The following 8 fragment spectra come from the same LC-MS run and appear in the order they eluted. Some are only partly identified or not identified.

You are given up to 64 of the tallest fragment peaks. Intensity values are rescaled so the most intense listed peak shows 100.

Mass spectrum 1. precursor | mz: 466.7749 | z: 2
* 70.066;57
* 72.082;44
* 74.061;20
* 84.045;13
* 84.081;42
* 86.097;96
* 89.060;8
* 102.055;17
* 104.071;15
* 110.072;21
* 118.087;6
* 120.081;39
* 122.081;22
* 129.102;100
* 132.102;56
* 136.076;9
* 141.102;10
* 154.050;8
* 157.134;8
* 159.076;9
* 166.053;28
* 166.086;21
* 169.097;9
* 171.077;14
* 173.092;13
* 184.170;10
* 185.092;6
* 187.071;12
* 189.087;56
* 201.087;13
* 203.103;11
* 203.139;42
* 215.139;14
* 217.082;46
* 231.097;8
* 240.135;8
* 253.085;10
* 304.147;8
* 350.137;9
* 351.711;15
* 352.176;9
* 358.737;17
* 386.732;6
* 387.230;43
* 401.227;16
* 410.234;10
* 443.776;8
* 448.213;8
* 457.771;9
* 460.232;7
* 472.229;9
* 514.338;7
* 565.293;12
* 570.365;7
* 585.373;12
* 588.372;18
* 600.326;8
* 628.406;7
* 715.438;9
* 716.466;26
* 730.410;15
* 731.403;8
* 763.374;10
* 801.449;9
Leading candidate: SEKSKGIAL
Estimated probability: 99%
Formula: C40H73N11O14
Assignments:
ion	m/z
imm. E-H2O	84.045
imm. K-NH3	84.081
imm. L/I	86.097
imm. E	102.055
y1	132.102
a2	189.087
y2	203.139
b2	217.082
y7(2+)	358.737
b8(2+)	401.227
prec-H2O(2+)	457.771
y6-H2O	570.365
y6	588.372
y7	716.466
b7	730.410
b8	801.449

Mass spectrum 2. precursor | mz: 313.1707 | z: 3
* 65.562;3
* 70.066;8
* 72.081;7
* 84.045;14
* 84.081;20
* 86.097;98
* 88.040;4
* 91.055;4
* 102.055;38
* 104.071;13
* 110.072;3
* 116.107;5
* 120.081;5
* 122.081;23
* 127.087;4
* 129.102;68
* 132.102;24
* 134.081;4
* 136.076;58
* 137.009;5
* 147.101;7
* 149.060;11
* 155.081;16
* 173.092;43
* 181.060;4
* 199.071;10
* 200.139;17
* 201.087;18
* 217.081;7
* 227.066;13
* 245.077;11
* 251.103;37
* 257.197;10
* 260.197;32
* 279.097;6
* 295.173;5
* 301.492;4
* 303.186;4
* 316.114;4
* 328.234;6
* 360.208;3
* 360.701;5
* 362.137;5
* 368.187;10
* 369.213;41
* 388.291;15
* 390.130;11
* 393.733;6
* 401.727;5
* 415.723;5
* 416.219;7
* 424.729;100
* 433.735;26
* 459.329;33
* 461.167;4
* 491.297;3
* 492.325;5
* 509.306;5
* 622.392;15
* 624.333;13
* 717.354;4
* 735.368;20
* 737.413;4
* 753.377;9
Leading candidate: AEDYAKKL
Estimated probability: 99%
Formula: C42H68N10O14
Assignments:
ion	m/z
imm. E-H2O	84.045
imm. K-NH3	84.081
imm. L/I	86.097
imm. D	88.040
imm. E	102.055
y1	132.102
imm. Y	136.076
a2	173.092
int(AK)	200.139
b2	201.087
int(ED-CO)	217.081
int(ED-H2O)	227.066
int(ED)	245.077
int(DY-CO)	251.103
int(KK)	257.197
y2	260.197
int(DY)	279.097
y5-NH3(2+)	303.186
b3	316.114
int(AKK)	328.234
y6-H2O(2+)	360.208
y6-NH3(2+)	360.701
y6(2+)	369.213
y3	388.291
y7-H2O(2+)	424.729
y7(2+)	433.735
y4	459.329
b4-H2O	461.167
int(YAKK)	491.297
y5	622.392
y6	737.413

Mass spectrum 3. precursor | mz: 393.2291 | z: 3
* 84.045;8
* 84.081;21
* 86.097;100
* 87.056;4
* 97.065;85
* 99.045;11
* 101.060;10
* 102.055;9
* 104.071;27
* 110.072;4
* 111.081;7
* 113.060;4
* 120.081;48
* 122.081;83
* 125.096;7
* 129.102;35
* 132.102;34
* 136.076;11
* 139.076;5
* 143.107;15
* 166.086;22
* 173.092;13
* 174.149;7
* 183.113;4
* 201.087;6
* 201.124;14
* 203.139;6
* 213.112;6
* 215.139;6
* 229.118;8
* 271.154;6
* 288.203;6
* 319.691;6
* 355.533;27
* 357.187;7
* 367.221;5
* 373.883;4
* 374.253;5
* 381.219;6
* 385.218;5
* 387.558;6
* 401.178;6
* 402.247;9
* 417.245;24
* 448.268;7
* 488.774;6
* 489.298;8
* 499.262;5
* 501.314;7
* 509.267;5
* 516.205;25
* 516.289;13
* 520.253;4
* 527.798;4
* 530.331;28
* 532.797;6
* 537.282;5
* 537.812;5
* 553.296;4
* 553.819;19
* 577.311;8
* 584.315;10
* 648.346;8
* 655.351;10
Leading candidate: AERYKLERL
Estimated probability: 99%
Formula: C52H88N16O15
Assignments:
ion	m/z
imm. E-H2O	84.045
imm. K-NH3	84.081
imm. L/I	86.097
imm. E	102.055
y1	132.102
imm. Y	136.076
a2	173.092
b2	201.087
y2	288.203
b3	357.187
b6(2+)	381.219
y6-H2O(2+)	402.247
y3	417.245
int(RYK)	448.268
y7(2+)	489.298
b4	520.253
y4	530.331
y8(2+)	553.819
int(ERYK)	577.311
b5	648.346

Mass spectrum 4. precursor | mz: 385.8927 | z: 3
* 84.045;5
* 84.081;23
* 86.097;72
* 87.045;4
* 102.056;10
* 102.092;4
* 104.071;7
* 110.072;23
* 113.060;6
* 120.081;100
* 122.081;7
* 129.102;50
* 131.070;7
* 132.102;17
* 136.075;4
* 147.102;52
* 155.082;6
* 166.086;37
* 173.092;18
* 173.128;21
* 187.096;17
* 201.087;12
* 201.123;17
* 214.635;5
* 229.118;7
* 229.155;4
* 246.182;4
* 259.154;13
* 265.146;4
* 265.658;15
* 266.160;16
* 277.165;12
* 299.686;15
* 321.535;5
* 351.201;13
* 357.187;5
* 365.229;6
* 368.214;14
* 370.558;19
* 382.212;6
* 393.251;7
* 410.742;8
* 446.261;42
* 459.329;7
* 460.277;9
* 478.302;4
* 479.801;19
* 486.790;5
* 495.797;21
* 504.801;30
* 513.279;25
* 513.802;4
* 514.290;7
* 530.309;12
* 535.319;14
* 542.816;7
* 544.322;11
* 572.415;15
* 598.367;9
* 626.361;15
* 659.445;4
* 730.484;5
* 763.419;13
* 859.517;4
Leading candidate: AERVGLHKVF
Estimated probability: 99%
Formula: C53H86N16O13
Assignments:
ion	m/z
imm. E-H2O	84.045
imm. K-NH3	84.081
imm. L/I	86.097
imm. E	102.056
imm. H	110.072
imm. F	120.081
y1	166.086
a2	173.092
b2	201.087
y4(2+)	265.658
int(HK)	266.160
b3	357.187
int(HKV)	365.229
b7(2+)	382.212
y3	393.251
b8(2+)	446.261
b9-H2O(2+)	486.790
b9(2+)	495.797
b5	513.279
y4	530.309
y9(2+)	542.816
a6	598.367
b6	626.361
b7	763.419

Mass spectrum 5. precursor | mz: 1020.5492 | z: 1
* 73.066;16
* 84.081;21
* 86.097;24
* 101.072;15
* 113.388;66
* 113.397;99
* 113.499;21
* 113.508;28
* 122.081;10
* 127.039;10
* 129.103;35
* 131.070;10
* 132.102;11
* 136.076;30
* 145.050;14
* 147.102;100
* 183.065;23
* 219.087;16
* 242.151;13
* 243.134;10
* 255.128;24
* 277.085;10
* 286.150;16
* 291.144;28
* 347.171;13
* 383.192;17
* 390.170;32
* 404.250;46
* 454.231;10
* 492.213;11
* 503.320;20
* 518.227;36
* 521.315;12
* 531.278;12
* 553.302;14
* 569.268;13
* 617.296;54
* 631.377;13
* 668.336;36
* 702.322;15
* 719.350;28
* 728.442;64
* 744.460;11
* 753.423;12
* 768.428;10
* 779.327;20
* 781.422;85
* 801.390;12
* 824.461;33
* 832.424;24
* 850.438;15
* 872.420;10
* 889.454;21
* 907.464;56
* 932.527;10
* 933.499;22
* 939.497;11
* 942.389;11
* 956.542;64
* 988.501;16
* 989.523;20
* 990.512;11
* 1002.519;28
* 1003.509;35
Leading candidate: YEQAARVAI
Estimated probability: 98%
Formula: C45H73N13O14
Assignments:
ion	m/z
imm. L/I	86.097
imm. Q	101.072
y1	132.102
imm. Y	136.076
b4	492.213
b6-NH3	702.322
b6	719.350
y7	728.442
b7-NH3	801.390
b8-NH3	872.420
b8	889.454

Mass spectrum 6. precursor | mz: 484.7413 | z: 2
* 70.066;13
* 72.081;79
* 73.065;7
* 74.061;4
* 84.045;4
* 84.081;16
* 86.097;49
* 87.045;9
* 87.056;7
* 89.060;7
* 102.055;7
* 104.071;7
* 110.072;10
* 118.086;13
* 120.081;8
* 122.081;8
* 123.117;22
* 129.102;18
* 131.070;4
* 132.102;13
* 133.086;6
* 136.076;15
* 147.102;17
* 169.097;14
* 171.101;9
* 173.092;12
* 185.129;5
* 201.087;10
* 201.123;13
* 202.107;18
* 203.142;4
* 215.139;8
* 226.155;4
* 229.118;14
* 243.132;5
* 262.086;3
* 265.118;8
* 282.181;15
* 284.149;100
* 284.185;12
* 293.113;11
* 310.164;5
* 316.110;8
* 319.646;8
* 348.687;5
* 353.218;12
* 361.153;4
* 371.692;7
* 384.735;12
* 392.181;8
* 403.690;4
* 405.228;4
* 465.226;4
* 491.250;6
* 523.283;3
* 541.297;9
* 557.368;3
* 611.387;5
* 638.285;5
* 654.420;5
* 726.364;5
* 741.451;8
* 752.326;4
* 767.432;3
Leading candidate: YEVVM[Oxidation]NVV
Estimated probability: 99%
Formula: C43H69N9O14S
Assignments:
ion	m/z
imm. V	72.081
imm. E-H2O	84.045
imm. N	87.056
imm. E	102.055
y1	118.086
imm. Y	136.076
a2	265.118
b2	293.113
int(VM[Oxidation]N)	361.153
b3	392.181
b4	491.250
b5	638.285
b6	752.326

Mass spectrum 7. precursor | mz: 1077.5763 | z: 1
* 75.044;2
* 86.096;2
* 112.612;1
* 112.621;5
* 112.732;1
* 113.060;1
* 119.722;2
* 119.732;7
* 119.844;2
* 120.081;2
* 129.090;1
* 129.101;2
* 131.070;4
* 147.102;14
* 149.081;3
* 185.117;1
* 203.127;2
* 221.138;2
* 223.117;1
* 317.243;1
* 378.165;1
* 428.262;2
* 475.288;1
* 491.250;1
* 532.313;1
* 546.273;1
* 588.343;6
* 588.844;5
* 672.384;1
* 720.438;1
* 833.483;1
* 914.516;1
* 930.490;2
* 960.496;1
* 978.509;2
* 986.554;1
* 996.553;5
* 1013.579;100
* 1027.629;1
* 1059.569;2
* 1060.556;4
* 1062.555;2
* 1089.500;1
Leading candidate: REM[Oxidation]IPFAVV
Estimated probability: 90%
Formula: C49H80N12O13S
Assignments:
ion	m/z
imm. L/I	86.096
imm. F	120.081
y5	532.313
b4	546.273
b8	960.496
prec-CH4SO	1013.579
prec-H2O	1059.569
prec-NH3	1060.556

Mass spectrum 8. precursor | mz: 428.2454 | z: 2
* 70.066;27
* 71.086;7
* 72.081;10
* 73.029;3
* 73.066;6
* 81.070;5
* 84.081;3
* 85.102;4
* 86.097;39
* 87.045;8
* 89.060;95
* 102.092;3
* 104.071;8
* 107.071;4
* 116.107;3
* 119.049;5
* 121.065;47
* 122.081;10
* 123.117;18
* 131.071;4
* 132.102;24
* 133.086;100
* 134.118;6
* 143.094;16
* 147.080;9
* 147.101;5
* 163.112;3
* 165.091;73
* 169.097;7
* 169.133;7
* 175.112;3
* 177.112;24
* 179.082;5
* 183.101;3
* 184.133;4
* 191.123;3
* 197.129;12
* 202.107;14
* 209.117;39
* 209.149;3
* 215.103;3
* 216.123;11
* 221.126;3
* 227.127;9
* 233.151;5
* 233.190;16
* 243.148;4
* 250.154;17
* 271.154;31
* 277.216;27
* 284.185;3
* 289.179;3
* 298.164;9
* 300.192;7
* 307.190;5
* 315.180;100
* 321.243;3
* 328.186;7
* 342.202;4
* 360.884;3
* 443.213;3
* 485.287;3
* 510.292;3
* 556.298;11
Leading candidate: VDILDPAL
Estimated probability: 80%
Also possible: something else (20%)
Assignments:
ion	m/z
imm. P	70.066
imm. V	72.081
imm. L/I	86.097
y1	132.102
b2	215.103
y3	300.192
b3	328.186
y5-H2O	510.292
b5	556.298

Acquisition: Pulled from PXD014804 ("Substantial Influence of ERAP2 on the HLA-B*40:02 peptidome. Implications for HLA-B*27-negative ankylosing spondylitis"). The biological material was derived from Homo sapiens. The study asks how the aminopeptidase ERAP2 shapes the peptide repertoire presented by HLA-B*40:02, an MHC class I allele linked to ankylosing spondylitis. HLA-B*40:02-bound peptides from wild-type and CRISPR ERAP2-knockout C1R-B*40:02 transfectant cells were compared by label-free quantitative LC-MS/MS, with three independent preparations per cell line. Sample conditions: strain: HMy2.C1R transfected with HLA-B*40:02; material: B lymphoblastoid cells; extract: HLA class I-bound peptides (W6/32 immunoaffinity, acid elution). The workflow contained no protease digestion step. Peptides were fragmented with HCD and the spectra were recorded on Q Exactive.